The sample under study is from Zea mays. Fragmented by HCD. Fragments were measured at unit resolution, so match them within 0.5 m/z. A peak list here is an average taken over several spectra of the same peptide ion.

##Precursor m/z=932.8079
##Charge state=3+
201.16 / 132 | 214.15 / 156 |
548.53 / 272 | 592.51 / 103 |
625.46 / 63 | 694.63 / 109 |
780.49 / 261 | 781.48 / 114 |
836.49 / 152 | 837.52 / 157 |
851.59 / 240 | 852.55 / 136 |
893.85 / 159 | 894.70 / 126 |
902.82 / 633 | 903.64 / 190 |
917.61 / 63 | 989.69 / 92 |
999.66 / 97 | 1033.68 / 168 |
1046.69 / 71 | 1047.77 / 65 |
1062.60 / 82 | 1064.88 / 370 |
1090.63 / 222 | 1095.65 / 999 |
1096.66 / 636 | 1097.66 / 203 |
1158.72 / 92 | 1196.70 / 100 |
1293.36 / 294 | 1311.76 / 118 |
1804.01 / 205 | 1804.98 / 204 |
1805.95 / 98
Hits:
1) NVPDNEPVKPPALDNTPFTFVEDLK (confidence 0.90)
PTMs: none; Chemical formula: C127H194N30O41; Monoisotopic mass: 2795.4018 Da; Share of listed intensity explained: 60%; Backbone bonds with an ion: 6 of 24; Order taken from the database: N1-V2, P3-E6, P7-K9, P11-N15, P17-K25
Peak assignments: 1095.65 -> y9, 548.53 -> y9²⁺, 1196.70 -> y10, 1804.01 -> y16, 902.82 -> y16²⁺, 1064.88 -> y19²⁺, 214.15 -> b2, 1090.63 -> b10, 837.52 -> a8, 1062.60 -> a10, 851.59 -> y7 or b16²⁺, 1096.66 -> y9+i, 1804.98 -> y16+i